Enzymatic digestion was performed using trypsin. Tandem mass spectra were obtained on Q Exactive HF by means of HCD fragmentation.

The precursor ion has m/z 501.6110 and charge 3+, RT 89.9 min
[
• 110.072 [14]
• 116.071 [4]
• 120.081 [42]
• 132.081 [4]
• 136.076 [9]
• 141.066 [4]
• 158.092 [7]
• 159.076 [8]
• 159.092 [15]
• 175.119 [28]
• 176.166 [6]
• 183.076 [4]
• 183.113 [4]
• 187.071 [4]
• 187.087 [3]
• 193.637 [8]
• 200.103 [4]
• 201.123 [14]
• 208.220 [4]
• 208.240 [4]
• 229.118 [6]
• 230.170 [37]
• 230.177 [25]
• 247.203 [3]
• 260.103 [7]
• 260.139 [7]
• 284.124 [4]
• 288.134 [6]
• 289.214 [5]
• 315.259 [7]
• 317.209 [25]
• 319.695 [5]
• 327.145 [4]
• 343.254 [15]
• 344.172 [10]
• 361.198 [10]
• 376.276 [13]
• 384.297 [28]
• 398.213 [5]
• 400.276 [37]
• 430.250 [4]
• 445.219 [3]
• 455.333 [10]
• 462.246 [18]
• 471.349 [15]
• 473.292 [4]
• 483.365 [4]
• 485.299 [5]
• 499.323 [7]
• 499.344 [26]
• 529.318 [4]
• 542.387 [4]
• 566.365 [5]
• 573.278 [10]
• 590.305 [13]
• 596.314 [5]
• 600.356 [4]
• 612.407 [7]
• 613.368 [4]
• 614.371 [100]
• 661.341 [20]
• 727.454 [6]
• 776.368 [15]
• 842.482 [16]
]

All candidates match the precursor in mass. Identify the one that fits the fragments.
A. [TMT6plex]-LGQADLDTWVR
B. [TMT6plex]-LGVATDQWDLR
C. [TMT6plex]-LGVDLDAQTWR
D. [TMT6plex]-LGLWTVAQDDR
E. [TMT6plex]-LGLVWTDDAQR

Answer: C
b and y ion matches: 3 for A, 4 for B, 12 for C, 3 for D and 3 for E.

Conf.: firm
Fragment matches:
y1-NH3 158.092
internal-DA-CO 159.076
imm(W) 159.092
y1 175.119
internal-DA 187.071
internal-AQ 200.103
internal-DL-CO 201.123
internal-DL 229.118
whole tag 230.170
internal-TW-CO 260.139
internal-TW 288.134
a1 315.259
b1 343.254
y2-NH3 344.172
y2 361.198
b2 400.276
y3-NH3 445.219
y3 462.246
a3 471.349
b3 499.344
y4-NH3 573.278
y4 590.305
b4 614.371
y5 661.341
b5 727.454
y6 776.368
b6 842.482